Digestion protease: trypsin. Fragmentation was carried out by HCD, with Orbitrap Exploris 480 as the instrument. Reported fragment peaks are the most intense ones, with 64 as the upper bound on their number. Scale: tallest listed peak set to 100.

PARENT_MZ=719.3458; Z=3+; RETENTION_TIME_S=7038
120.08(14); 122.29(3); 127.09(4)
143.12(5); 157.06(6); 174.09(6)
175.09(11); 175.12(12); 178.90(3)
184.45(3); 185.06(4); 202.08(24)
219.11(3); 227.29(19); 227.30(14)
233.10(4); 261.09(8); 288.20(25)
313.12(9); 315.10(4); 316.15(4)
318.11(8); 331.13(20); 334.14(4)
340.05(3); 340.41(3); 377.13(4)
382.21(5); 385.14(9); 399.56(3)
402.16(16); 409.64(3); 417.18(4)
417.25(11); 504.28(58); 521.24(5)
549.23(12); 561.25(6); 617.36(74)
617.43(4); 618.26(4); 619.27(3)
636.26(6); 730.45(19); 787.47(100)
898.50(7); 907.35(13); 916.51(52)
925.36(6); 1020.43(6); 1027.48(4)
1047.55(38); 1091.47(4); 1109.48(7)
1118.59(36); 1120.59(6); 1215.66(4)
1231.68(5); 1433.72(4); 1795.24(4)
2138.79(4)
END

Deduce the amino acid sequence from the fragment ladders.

With a charge of 3+, the precursor at m/z 719.3458 amounts to 2155.016 Da as a neutral molecule.

Starting from water plus a proton (19.018), the y series reads from the C-terminus:
y1 175.12: +156.10 = R
y2 288.20: +113.08 = L/I
y3 417.25: +129.05 = E
y4 504.28: +87.03 = S
y5 617.36: +113.08 = L/I
y6 730.45: +113.09 = L/I
y7 787.47: +57.02 = G
y8 916.51: +129.04 = E
y9 1047.55: +131.04 = M
y10 1118.59: +71.04 = A
y11 1231.68: +113.09 = L/I
y13 1433.72: +202.04 = a gap consistent with D + S
End of the y ladder to MH+: 722.30 = a gap (residues unknown)

Take a proton (1.007) as the start and read the b series from the N-terminus:
b2 202.08: +201.07 = a gap consistent with N + S
b3 331.13: +129.05 = E
b4 402.16: +71.03 = A
b5 549.23: +147.07 = F
b6 636.26: +87.03 = S
b ion 925.36: +289.10 = a gap (residues unknown)
b ion 1109.48: +184.12 = a gap consistent with A + L/I

Across the two ladders, b 636.26 to the complement of y 1433.72: 87.05 = S

That gives <gap 201.07>EAFSS<gap 202.04>LAMEGLLSELR; these steps do not settle the rest. L is written for L/I.

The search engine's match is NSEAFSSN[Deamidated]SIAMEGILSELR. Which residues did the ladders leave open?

201.07 Da is NS, whose residues add up to 201.075.
202.04 Da is N[Deamidated]S, whose residues add up to 202.059.
Calculated mass 2155.010 Da; observed 2155.016 Da.

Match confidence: 0.95
Labelled peaks:
y1 175.12
y2 288.20
y3 417.25
y4 504.28
y5 617.36
y6 730.45
y7 787.47
y8 916.51
y9 1047.55
y10 1118.59
y11 1231.68
y13 1433.72
b2 202.08
b3 331.13
b4 402.16
b5 549.23
b6 636.26
b9 925.36
b11 1109.48
y8-H2O 898.50
b2-NH3 185.06
b3-H2O 313.12
b4-NH3 385.14
b6-H2O 618.26
b9-H2O 907.35
b10-H2O 1020.43
b11-H2O 1091.47
a2 174.09
a5 521.24
internal AF 219.11
internal ME-CO 233.10
internal ME 261.09
internal N[Deamidated]SI 316.15
internal MEG 318.11
internal SSN[Deamidated]S 377.13
imm. F 120.08